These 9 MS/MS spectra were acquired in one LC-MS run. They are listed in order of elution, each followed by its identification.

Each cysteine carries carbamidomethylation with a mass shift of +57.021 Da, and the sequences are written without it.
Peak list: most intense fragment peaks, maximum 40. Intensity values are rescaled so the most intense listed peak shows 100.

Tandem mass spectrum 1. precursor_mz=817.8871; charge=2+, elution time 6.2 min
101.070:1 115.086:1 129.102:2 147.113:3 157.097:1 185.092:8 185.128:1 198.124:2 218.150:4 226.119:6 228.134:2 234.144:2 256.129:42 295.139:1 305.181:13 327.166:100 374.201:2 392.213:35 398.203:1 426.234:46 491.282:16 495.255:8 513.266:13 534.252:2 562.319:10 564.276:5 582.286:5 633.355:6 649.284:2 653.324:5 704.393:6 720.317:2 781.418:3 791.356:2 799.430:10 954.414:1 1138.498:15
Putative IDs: {"LASPQPSYAADANDSK": "highly likely"}
Molecular formula: C69H107N19O27
Fragment annotation:
101.070 1 Imm-Q
115.086 1 ?
129.102 2 y1-H2O
147.113 3 y1
157.097 1 ?
185.092 8 ?
185.128 1 b2
198.124 2 ?
218.150 4 ?
226.119 6 ?
228.134 2 ?
234.144 2 y2
256.129 42 ?
295.139 1 ?
305.181 13 ?
327.166 100 ?
374.201 2 ?
392.213 35 ?
398.203 1 ?
426.234 46 ?
491.282 16 ?
495.255 8 ?
513.266 13 ?
534.252 2 y5
562.319 10 ?
564.276 5 ?
582.286 5 ?
633.355 6 ?
649.284 2 y6
653.324 5 ?
704.393 6 ?
720.317 2 y7
781.418 3 ?
791.356 2 y8
799.430 10 ?
954.414 1 y9
1138.498 15 y11

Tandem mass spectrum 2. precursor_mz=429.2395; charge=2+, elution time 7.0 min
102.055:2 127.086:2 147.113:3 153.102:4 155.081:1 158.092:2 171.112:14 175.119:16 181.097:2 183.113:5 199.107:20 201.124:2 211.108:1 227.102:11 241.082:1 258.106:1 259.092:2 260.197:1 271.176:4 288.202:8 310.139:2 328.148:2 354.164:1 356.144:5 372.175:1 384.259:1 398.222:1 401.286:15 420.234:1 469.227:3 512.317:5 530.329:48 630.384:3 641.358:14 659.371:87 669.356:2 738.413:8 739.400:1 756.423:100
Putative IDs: {"TPEELLR": "almost certain"}
Molecular formula: C37H64N10O13
Fragment annotation:
102.055 2 Imm-E
127.086 2 ?
147.113 3 ?
153.102 4 ?
155.081 1 ?
158.092 2 y1-NH3
171.112 14 a2
175.119 16 y1
181.097 2 b2-H2O
183.113 5 ?
199.107 20 b2
201.124 2 ?
211.108 1 ?
227.102 11 PE internal
241.082 1 EE-H2O internal
258.106 1 ?
259.092 2 EE internal
260.197 1 ?
271.176 4 y2-NH3
288.202 8 y2
310.139 2 b3-H2O
328.148 2 b3
354.164 1 EEL-H2O internal
356.144 5 PEE internal
372.175 1 EEL internal
384.259 1 y3-NH3
398.222 1 ?
401.286 15 y3
420.234 1 p-H2O++
469.227 3 PEEL internal
512.317 5 y4-H2O
530.329 48 y4
630.384 3 ?
641.358 14 y5-H2O
659.371 87 y5
669.356 2 ?
738.413 8 y6-H2O
739.400 1 y6-NH3
756.423 100 y6

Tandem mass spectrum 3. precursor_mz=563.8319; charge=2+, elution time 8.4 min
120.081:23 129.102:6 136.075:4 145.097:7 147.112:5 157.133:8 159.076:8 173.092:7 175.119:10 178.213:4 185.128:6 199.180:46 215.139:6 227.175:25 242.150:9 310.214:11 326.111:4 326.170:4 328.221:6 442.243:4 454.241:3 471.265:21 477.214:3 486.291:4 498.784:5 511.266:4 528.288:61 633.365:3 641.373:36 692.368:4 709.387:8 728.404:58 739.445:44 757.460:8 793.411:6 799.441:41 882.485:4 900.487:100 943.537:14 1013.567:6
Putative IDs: {"LLTASLGPQAR": "almost certain"}
Molecular formula: C49H87N15O15
Fragment annotation:
120.081 23 ?
129.102 6 ?
136.075 4 ?
145.097 7 TA-CO internal
147.112 5 ?
157.133 8 ?
159.076 8 AS internal
173.092 7 TA internal
175.119 10 y1
178.213 4 ?
185.128 6 ?
199.180 46 a2
215.139 6 LT internal
227.175 25 b2
242.150 9 ?
310.214 11 b3-H2O
326.111 4 ?
326.170 4 ?
328.221 6 b3
442.243 4 ?
454.241 3 y4-NH3
471.265 21 y4
477.214 3 ?
486.291 4 b5
498.784 5 ?
511.266 4 y5-NH3
528.288 61 y5
633.365 3 ?
641.373 36 y6
692.368 4 ?
709.387 8 ?
728.404 58 y7
739.445 44 ?
757.460 8 ?
793.411 6 ?
799.441 41 y8
882.485 4 y9-H2O
900.487 100 y9
943.537 14 ?
1013.567 6 y10

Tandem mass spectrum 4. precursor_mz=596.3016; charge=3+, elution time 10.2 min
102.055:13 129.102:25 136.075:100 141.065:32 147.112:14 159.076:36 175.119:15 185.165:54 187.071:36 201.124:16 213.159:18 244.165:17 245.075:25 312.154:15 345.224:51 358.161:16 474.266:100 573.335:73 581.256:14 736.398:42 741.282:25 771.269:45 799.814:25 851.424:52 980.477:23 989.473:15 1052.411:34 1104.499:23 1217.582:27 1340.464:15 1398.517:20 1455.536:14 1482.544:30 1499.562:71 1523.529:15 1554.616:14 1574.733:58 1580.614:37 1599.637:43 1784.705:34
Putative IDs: {"IVDEILDALSHCHHK": "highly likely"}
Molecular formula: C77H123N23O24S
Fragment annotation:
102.055 13 Imm-E
129.102 25 y1-H2O
136.075 100 ?
141.065 32 ?
147.112 14 y1
159.076 36 ?
175.119 15 ?
185.165 54 a2
187.071 36 ?
201.124 16 ?
213.159 18 b2
244.165 17 ?
245.075 25 ?
312.154 15 ?
345.224 51 ?
358.161 16 ?
474.266 100 ?
573.335 73 ?
581.256 14 y4
736.398 42 ?
741.282 25 ?
771.269 45 ?
799.814 25 ?
851.424 52 ?
980.477 23 ?
989.473 15 y8
1052.411 34 ?
1104.499 23 y9
1217.582 27 y10
1340.464 15 ?
1398.517 20 ?
1455.536 14 ?
1482.544 30 ?
1499.562 71 ?
1523.529 15 ?
1554.616 14 ?
1574.733 58 y13
1580.614 37 ?
1599.637 43 ?
1784.705 34 ?

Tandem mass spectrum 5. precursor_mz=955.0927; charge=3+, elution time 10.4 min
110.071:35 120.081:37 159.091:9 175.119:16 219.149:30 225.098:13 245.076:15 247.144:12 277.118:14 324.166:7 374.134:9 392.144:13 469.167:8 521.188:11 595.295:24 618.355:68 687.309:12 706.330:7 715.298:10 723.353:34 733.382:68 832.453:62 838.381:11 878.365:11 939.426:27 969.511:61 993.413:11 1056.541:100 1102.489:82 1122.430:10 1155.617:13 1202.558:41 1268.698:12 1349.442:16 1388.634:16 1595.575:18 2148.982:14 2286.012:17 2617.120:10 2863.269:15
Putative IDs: {"FVSDEHYDENEDDLVSHVDGSVISR": "almost certain"}
Molecular formula: C121H179N33O48
Fragment annotation:
110.071 35 Imm-H
120.081 37 Imm-F
159.091 9 ?
175.119 16 y1
219.149 30 a2
225.098 13 SH internal
245.076 15 DE internal
247.144 12 b2
277.118 14 ?
324.166 7 VSH internal
374.134 9 ?
392.144 13 ?
469.167 8 SDEH internal
521.188 11 ?
595.295 24 ?
618.355 68 y6
687.309 12 a6
706.330 7 ?
715.298 10 b6
723.353 34 ?
733.382 68 y7
832.453 62 y8
838.381 11 ?
878.365 11 b7
939.426 27 ?
969.511 61 y9
993.413 11 ?
1056.541 100 y10
1102.489 82 ?
1122.430 10 b9
1155.617 13 y11
1202.558 41 ?
1268.698 12 y12
1349.442 16 ?
1388.634 16 ?
1595.575 18 b13
2148.982 14 y19
2286.012 17 y20
2617.120 10 y23
2863.269 15 p

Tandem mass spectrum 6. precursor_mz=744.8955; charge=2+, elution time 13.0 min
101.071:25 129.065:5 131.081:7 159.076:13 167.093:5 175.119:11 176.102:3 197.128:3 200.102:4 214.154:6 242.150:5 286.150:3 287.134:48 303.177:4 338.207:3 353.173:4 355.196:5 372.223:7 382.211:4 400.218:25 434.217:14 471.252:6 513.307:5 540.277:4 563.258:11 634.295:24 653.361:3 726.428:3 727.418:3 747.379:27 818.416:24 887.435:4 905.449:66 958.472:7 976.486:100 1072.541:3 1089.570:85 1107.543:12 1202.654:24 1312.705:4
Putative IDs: {"SAQILASALAEMQR": "almost certain"}
Molecular formula: C62H109N19O21S
Fragment annotation:
101.071 25 Imm-Q
129.065 5 ?
131.081 7 a2
159.076 13 b2
167.093 5 ?
175.119 11 y1
176.102 3 ?
197.128 3 ?
200.102 4 AQ internal
214.154 6 QI-CO internal
242.150 5 QI internal
286.150 3 y2-NH3
287.134 48 b3
303.177 4 y2
338.207 3 ?
353.173 4 ?
355.196 5 ?
372.223 7 a4
382.211 4 b4-H2O
400.218 25 b4
434.217 14 y3
471.252 6 ?
513.307 5 b5
540.277 4 ?
563.258 11 y4
634.295 24 y5
653.361 3 b7-H2O
726.428 3 ?
727.418 3 ?
747.379 27 y6
818.416 24 y7
887.435 4 y8-H2O
905.449 66 y8
958.472 7 y9-H2O
976.486 100 y9
1072.541 3 y10-NH3
1089.570 85 y10
1107.543 12 ?
1202.654 24 y11
1312.705 4 y12-H2O

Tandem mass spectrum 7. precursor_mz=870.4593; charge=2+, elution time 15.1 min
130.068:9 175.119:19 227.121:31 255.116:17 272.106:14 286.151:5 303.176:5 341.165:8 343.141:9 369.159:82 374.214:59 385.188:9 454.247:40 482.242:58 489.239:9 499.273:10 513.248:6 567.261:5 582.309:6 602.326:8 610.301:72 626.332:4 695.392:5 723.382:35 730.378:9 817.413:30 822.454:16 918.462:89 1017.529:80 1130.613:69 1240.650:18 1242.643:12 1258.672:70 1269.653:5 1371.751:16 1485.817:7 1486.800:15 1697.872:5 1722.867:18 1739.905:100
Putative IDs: {"KQDHTIVDTVLM(ox)APR": "highly likely"}
Molecular formula: C74H126N22O24S
Fragment annotation:
130.068 9 ?
175.119 19 y1
227.121 31 ?
255.116 17 ?
272.106 14 ?
286.151 5 ?
303.176 5 ?
341.165 8 ?
343.141 9 ?
369.159 82 ?
374.214 59 ?
385.188 9 ?
454.247 40 ?
482.242 58 ?
489.239 9 ?
499.273 10 ?
513.248 6 ?
567.261 5 ?
582.309 6 ?
602.326 8 ?
610.301 72 b5
626.332 4 ?
695.392 5 ?
723.382 35 b6
730.378 9 ?
817.413 30 ?
822.454 16 b7
918.462 89 y8
1017.529 80 y9
1130.613 69 y10
1240.650 18 ?
1242.643 12 ?
1258.672 70 ?
1269.653 5 ?
1371.751 16 ?
1485.817 7 ?
1486.800 15 ?
1697.872 5 ?
1722.867 18 ?
1739.905 100 p

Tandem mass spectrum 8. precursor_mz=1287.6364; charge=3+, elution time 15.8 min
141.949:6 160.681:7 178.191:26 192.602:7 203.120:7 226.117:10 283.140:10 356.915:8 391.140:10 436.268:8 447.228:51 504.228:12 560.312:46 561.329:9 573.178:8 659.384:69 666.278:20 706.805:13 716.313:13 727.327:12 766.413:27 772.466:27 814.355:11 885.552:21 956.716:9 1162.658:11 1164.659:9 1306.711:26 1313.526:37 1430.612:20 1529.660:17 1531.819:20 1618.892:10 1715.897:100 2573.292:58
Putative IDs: {"VMDMLHSM(ox)GPDTVVITSSDLPSPQGSNYLIVLGSQR": "highly likely"}
Molecular formula: C165H270N44O56S3
Fragment annotation:
141.949 6 ?
160.681 7 ?
178.191 26 ?
192.602 7 ?
203.120 7 a2
226.117 10 PQ internal
283.140 10 PQG internal
356.915 8 ?
391.140 10 ?
436.268 8 ?
447.228 51 y4
504.228 12 ?
560.312 46 y5
561.329 9 ?
573.178 8 ?
659.384 69 y6
666.278 20 b12++
706.805 13 b13-H2O++
716.313 13 ?
727.327 12 b6
766.413 27 y14++
772.466 27 y7
814.355 11 b7
885.552 21 y8
956.716 9 ?
1162.658 11 y10
1164.659 9 ?
1306.711 26 y12
1313.526 37 b12-H2O
1430.612 20 b13
1529.660 17 b14
1531.819 20 y14
1618.892 10 ?
1715.897 100 y16
2573.292 58 ?

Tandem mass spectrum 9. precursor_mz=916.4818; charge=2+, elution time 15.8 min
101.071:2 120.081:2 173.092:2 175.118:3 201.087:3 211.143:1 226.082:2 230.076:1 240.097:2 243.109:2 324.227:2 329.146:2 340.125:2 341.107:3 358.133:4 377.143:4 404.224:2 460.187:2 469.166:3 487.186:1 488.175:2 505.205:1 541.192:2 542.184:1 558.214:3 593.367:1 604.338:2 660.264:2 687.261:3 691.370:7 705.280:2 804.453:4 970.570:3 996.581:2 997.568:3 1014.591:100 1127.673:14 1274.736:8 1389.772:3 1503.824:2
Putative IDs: {"AEQNDFIPLLSTVTGAR": "almost certain"}
Molecular formula: C80H130N22O27
Fragment annotation:
101.071 2 Imm-Q
120.081 2 Imm-F
173.092 2 a2
175.118 3 y1
201.087 3 b2
211.143 1 IP internal
226.082 2 ?
230.076 1 ND internal
240.097 2 ?
243.109 2 QN internal
324.227 2 IPL internal
329.146 2 b3
340.125 2 ?
341.107 3 ?
358.133 4 QND internal
377.143 4 NDF internal
404.224 2 y4
460.187 2 ?
469.166 3 ?
487.186 1 ?
488.175 2 ?
505.205 1 QNDF internal
541.192 2 b5-NH3
542.184 1 ?
558.214 3 b5
593.367 1 ?
604.338 2 y6
660.264 2 ?
687.261 3 ?
691.370 7 y7
705.280 2 b6
804.453 4 y8
970.570 3 ?
996.581 2 y10-H2O
997.568 3 y10-NH3
1014.591 100 y10
1127.673 14 y11
1274.736 8 y12
1389.772 3 y13
1503.824 2 y14

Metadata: The study provides deep proteomes of cell line models used in SARS-CoV-2 research (Calu-3, Caco-2, ACE2-transfected A549, Vero E6) and follows proteome changes upon SARS-CoV-2 infection of Vero E6 cells. It also builds spectral libraries for DIA and PRM assays of viral proteins. Conditions of this sample: material: cells. Protein cleavage by trypsin. What were the spectra measured on? Orbitrap Fusion Lumos.